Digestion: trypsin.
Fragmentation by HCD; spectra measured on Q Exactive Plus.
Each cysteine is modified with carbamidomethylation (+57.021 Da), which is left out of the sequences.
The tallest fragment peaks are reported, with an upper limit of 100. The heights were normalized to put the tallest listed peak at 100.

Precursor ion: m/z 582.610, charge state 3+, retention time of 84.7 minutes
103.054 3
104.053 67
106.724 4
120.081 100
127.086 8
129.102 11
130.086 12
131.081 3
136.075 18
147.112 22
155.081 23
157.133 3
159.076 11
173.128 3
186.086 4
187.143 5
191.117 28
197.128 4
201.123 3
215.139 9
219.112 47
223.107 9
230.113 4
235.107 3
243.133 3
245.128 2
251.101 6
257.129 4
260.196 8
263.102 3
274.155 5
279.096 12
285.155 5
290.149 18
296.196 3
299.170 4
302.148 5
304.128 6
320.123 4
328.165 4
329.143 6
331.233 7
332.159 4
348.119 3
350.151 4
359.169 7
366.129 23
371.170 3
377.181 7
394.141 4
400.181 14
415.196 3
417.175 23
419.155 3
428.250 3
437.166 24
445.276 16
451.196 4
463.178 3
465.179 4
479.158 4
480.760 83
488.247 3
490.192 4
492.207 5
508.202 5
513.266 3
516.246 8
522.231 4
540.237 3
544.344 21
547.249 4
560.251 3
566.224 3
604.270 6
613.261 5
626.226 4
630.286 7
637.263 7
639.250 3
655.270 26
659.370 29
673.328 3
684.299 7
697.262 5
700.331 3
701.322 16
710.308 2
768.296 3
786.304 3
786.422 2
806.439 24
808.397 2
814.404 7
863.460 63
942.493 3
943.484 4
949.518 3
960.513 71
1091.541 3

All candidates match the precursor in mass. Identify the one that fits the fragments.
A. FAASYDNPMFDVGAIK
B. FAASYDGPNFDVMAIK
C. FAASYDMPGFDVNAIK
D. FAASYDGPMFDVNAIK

Answer: C

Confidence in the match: 0.99
Fragment matches: immonium F (120.081) | y9^2 (480.760) | y9 (960.513) | immonium M (104.053) | y8 (863.460) | b2 (219.112) | y6 (659.370) | a2 (191.117) | b6 (655.270) | internal ASYD (437.166) | y7 (806.439) | internal SYD (366.129) | internal PGFD (417.175) | internal PG (155.081) | y1 (147.112) | y5 (544.344) | immonium Y (136.075) | b3 (290.149) | y4 (445.276) | internal DVNA (400.181) | internal YD (279.096) | y1-17 (130.086) | y1-18 (129.102) | internal AS (159.076) | internal SY-28 (223.107) | internal PGFDV (516.246) | internal PG-28 (127.086) | y2 (260.196) | y3 (331.233) | b4 (377.181) | b4-18 (359.169) | internal PGFDVN (630.286) | b6-18 (637.263) | internal SY (251.101) | internal DVN (329.143) | internal PGF (302.148) | internal VNA (285.155) | internal NA (186.086) | internal NAI (299.170) | internal AAS (230.113) | y9-17 (943.484) | internal GFD (320.123) | b5-18 (522.231) | b7 (786.304) | b7-18 (768.296) | y4-17 (428.250) | internal AS-28 (131.081) | internal SYD-18 (348.119) | internal FD-28 (235.107) | y9-18 (942.493) | internal FD (263.102)